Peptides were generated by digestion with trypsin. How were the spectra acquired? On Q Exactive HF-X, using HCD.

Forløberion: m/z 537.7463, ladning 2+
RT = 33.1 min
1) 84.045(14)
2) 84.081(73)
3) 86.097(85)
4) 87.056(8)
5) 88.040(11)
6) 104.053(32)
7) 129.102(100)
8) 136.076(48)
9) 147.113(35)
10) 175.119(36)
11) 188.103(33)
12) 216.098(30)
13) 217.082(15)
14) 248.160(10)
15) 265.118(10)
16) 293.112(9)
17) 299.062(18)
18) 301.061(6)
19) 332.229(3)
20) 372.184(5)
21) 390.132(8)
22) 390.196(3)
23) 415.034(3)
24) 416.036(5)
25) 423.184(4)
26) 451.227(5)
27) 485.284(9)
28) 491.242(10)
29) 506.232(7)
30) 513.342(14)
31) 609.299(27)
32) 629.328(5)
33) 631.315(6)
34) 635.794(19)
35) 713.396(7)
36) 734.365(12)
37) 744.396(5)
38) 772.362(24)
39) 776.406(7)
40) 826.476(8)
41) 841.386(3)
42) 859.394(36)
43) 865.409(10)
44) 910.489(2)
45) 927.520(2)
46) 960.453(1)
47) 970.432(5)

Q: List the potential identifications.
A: NTSYASFER 0.99

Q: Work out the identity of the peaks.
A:
- immonium Y, 136.076
- y7, 859.394
- y1, 175.119
- a2, 188.103
- b2, 216.098
- y5, 609.299
- y6, 772.362
- immonium E-H2O, 84.045
- a1, 87.056
- y3, 451.227
- internal-TSYA, 423.184
- y7-H2O, 841.386